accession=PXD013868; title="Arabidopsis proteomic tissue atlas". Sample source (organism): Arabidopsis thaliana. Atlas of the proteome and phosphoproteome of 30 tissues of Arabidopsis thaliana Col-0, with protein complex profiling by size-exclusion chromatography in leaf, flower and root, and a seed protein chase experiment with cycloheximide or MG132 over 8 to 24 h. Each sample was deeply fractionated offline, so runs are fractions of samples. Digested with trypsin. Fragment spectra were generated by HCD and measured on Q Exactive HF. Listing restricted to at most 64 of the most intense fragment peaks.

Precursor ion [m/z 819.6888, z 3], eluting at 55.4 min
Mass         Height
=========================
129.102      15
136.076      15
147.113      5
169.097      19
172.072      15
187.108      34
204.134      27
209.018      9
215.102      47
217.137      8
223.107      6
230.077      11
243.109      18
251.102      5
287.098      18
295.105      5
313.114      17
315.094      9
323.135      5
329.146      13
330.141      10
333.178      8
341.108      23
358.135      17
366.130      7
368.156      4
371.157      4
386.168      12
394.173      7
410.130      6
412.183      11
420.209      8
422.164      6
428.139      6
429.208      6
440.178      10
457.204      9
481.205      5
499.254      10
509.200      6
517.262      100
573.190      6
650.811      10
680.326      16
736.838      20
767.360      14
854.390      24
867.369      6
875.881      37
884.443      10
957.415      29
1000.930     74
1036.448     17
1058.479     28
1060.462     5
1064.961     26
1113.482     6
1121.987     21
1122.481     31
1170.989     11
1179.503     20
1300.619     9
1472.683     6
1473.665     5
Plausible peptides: {"VDNGASYDYGDNKGFSSYPSEGK": "very high"}
Modifications: none; Molecular formula: C106H149N27O41; Mass error: +1.7 ppm; Bonds covered: 18 of 22; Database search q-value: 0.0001
Fragment assignments: y5 (517.26), y18++ (1000.93), b2 (215.10), y16++ (875.88), a2 (187.11), y21++ isotope (1122.48), y17++ (957.42), y10 (1058.48), y2 (204.13), y20++ (1064.96), y8 (854.39), y21++ (1121.99), y22++ (1179.50), y14++ (736.84), int. DNG (287.10), int. NGA (243.11), y19++ (1036.45), int. DNGA (358.14), y6 (680.33), y1-H2O (129.10), int. NG (172.07), immonium Y (136.08), y7 (767.36), b3 (329.15), b4 (386.17), int. DN (230.08), y22-NH3++ (1170.99), y5-H2O (499.25), b5-NH3 (440.18), y12++ (650.81), int. NGAS (330.14), b5 (457.20), y12 (1300.62), y3 (333.18), y4 (420.21), int. SYD (366.13), a5 (429.21), int. SY-CO (223.11), y16-NH3++ (867.37), y1 (147.11), int. SY (251.10), int. PSEG (371.16), b4-H2O (368.16)